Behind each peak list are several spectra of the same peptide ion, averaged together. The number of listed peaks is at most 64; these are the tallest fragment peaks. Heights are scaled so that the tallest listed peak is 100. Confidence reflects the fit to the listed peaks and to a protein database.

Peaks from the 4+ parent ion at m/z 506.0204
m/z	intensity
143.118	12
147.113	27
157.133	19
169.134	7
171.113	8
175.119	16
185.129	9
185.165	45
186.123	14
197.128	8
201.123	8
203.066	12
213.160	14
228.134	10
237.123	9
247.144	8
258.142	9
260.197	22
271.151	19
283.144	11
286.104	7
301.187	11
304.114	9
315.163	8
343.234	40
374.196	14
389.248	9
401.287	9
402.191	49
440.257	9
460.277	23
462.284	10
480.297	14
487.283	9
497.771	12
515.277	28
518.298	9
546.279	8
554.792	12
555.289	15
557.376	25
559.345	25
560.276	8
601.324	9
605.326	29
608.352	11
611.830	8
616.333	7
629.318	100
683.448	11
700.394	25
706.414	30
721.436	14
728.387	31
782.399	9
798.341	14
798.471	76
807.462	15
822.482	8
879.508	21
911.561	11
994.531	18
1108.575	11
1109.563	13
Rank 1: RNMINVALN(deam)N(deam)GTLQHPVK
Match confidence: 0.99
Also possible: none close
Modified residues: deamidation on N9 and deamidation on N10
Bonds covered: 15 of 17
Species: Escherichia coli
Order taken from the database: R1-N2, P16-V17
Fragment matches: 143.118 internal VA-CO | 147.113 y1 | 157.133 internal AL-CO | 169.134 internal PV-CO | 171.113 internal VA | 185.129 internal AL | 197.128 internal PV | 228.134 internal IN | 258.142 b4 2+ | 271.151 b2 | 315.163 b5 2+ | 343.234 y3 | 374.196 a3 | 402.191 b3 | 440.257 y8 2+ | 462.284 y4-H2O | 480.297 y4 | 487.283 a4 | 497.771 y9 2+ | 515.277 b4 | 546.279 y10-H2O 2+ | 555.289 y10 2+ | 601.324 a5 | 608.352 y5 | 611.830 y11 2+ | 629.318 b5 | 700.394 a6 | 721.436 y6 | 728.387 b6 | 782.399 b7-NH3 | 822.482 y7 | 879.508 y8 | 994.531 y9 | 1109.563 y10

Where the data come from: Biological source: Escherichia coli. For these spectra the fragmentation method was HCD.